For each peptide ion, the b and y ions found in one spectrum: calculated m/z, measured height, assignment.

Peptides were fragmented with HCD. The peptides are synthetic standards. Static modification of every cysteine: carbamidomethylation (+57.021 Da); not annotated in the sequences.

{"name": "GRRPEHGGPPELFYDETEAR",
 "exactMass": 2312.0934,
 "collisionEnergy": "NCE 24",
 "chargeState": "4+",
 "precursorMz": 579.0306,
 "mz_values": [175.119, 246.156, 283.148, 315.499, 375.199, 390.864, 424.218, 428.558, 442.193, 472.744, 476.246, 477.581, 515.727, 570.278, 585.792, 605.289, 642.334, 715.868, 720.316, 797.400, 854.913, 883.379, 919.434, 1030.448],
 "intensity_values": [2, 4, 4, 2, 5, 8, 5, 13, 12, 1, 13, 3, 5, 8, 69, 17, 100, 67, 42, 6, 4, 35, 2, 8],
 "ann": ["y1", "y2", "b8 3+", "b9 3+", "y3", "b11 3+", "b8 2+", "b12 3+", "y7 2+", "b9 2+", "y4", "b13 3+", "y8 2+", "b15 3+", "b11 2+", "y5", "b12 2+", "b13 2+", "y6", "b14 2+", "b15 2+", "y7", "b16 2+", "y8"]}

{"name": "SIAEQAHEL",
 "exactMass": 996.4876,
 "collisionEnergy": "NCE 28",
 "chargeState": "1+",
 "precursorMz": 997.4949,
 "mz_values": [398.203, 401.203, 469.241, 529.262, 597.299, 600.299, 726.342, 737.358, 797.379, 866.400],
 "intensity_values": [91, 8, 38, 10, 16, 18, 14, 78, 26, 100],
 "ann": ["y3", "b4", "y4", "b5", "y5", "b6", "y6", "b7", "y7", "b8"]}

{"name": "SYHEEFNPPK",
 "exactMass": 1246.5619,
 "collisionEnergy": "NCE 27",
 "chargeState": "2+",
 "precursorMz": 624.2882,
 "mz_values": [244.166, 251.103, 341.218, 388.162, 454.183, 455.261, 499.241, 502.709, 517.204, 580.772, 602.330, 646.247, 731.372, 793.315, 860.415, 907.358, 997.474, 1004.411],
 "intensity_values": [11, 2, 35, 15, 2, 3, 100, 2, 7, 6, 5, 5, 11, 5, 26, 19, 12, 3],
 "ann": ["y2", "b2", "y3", "b3", "b7 2+", "y4", "y8 2+", "b8 2+", "b4", "y9 2+", "y5", "b5", "y6", "b6", "y7", "b7", "y8", "b8"]}

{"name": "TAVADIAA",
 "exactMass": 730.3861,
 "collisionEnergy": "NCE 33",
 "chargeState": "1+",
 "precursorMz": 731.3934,
 "mz_values": [161.092, 173.092, 272.160, 274.176, 343.198, 458.225, 460.240, 571.309, 642.346],
 "intensity_values": [3, 28, 55, 4, 26, 100, 2, 37, 9],
 "ann": ["y2", "b2", "b3", "y3", "b4", "b5", "y5", "b6", "b7"]}

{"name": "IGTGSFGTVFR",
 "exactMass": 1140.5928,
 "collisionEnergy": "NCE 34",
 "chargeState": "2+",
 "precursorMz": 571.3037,
 "mz_values": [171.113, 175.119, 272.160, 322.187, 329.182, 363.700, 416.214, 421.256, 486.251, 522.303, 579.325, 726.393, 813.425, 870.447, 967.488, 971.495, 1028.516],
 "intensity_values": [29, 22, 7, 14, 2, 2, 1, 12, 2, 18, 100, 69, 50, 72, 2, 32, 99],
 "ann": ["b2", "y1", "b3", "y2", "b4", "y6 2+", "b5", "y3", "y9 2+", "y4", "y5", "y6", "y7", "y8", "b10", "y9", "y10"]}